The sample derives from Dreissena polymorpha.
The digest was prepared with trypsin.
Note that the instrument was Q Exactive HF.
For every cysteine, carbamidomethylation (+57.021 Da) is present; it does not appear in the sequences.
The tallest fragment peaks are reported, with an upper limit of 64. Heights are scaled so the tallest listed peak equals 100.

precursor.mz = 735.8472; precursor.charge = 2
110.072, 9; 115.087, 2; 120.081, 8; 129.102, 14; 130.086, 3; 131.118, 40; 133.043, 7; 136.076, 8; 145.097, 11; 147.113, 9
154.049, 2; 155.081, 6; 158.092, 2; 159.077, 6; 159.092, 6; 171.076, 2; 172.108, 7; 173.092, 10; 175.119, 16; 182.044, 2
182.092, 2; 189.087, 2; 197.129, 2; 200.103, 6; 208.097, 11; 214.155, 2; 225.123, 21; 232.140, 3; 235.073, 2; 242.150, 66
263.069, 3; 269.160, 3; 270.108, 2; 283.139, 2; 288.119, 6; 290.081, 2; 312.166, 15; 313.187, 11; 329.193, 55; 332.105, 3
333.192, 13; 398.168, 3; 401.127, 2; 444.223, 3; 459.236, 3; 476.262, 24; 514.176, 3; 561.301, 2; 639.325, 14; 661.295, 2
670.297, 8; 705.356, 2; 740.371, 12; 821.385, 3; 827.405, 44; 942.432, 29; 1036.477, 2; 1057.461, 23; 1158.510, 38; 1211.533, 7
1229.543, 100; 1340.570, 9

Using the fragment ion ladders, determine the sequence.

The precursor has m/z 735.8472 and charge 2+, which gives a neutral mass of 1469.680 Da.

The y ions, taken from the C-terminus, build up from water plus a proton (19.018):
y1 175.119: +156.101 = R
y2 232.140: +57.021 = G
y3 329.193: +97.053 = P
y4 476.262: +147.069 = F
y5 639.325: +163.063 = Y
y6 740.371: +101.046 = T
y7 827.405: +87.034 = S
y8 942.432: +115.027 = D
y9 1057.461: +115.029 = D
y10 1158.510: +101.049 = T
y11 1229.543: +71.033 = A
Spacing between the final y ion and MH+: 241.14 = a gap, perhaps L/I + Q

Stepping through the b ions from the N-terminus, beginning from a proton (1.007):
b2 242.150: +241.143 = a gap, perhaps L/I + Q
b3 313.187: +71.037 = A

These singly charged ions give only part of the sequence: [241.143]ATDDSTYFPGR.

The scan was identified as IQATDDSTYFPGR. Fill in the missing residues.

IQ accounts for the 241.143 gap (calc. 241.143).
Calculated mass 1469.679 Da; observed 1469.680 Da.

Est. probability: 99%
Assigned peaks:
  1229.543 y11+
  242.150 b2+
  329.193 y3+
  827.405 y7+
  1158.510 y10+
  942.432 y8+
  476.262 y4+
  1057.461 y9+
  225.123 b2-NH3+
  175.119 y1+
  312.166 y3-NH3+
  639.325 y5+
  740.371 y6+
  313.187 b3+
  145.097 int(AT-CO)
  173.092 int(AT)
  1340.570 y12-NH3+
  670.297 y12-H2O++
  136.076 immonium Y
  120.081 immonium F
  1211.533 y11-H2O+
  172.108 int(QA-CO)
  200.103 int(QA)
  155.081 int(PG)
  288.119 int(ATD)
  459.236 y4-NH3+
  232.140 y2+
  171.076 int(ST-H2O)
  189.087 int(ST)
  214.155 a2+
  158.092 y1-NH3+
  270.108 int(ATD-H2O)